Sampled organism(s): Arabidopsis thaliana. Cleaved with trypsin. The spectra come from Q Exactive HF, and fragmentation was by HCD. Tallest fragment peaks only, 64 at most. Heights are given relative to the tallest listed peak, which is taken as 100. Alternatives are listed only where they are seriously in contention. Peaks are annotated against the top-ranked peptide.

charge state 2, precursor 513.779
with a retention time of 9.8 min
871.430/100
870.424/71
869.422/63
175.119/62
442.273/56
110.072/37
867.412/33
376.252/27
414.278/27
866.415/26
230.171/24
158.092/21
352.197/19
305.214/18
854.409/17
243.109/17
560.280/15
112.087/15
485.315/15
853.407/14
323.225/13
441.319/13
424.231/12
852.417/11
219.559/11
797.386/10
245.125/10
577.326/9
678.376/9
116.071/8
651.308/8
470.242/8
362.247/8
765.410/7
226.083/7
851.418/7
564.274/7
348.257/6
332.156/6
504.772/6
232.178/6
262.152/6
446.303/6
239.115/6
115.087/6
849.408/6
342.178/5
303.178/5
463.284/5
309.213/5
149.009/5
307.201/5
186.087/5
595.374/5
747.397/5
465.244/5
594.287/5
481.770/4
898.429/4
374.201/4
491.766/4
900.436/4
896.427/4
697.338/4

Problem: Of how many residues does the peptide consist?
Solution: 8 residues in total.

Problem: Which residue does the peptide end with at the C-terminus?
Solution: Arginine, written R.

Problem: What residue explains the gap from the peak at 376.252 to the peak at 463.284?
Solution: The peaks are 87.032 apart, matching serine (S) with residue mass 87.032.

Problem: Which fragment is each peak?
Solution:
- 112.087: imm(R-NH3)
- 158.092: y(1)-NH3
- 175.119: y(1)
- 245.125: y(2)-NH3
- 262.152: y(2)
- 305.214: whole tag
- 332.156: y(3)-NH3
- 348.257: a(1)
- 376.252: b(1)
- 463.284: b(2)
- 504.772: parent-H2O++
- 564.274: y(6)
- 577.326: b(4)
- 651.308: y(7)
- 678.376: b(5)
- 747.397: b(6)-H2O
- 765.410: b(6)

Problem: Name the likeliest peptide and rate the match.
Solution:
1. (+304.21)-ASGGTSSR (firm, 99%)

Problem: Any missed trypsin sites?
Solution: Missed cleavages: none.

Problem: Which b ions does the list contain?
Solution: b1, b2, b4, b5 and b6.

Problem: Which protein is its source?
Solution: Guanylate-binding family protein (GBPL3, F4KG14), residues 191 to 198; it is shared, with other genes numbering 3.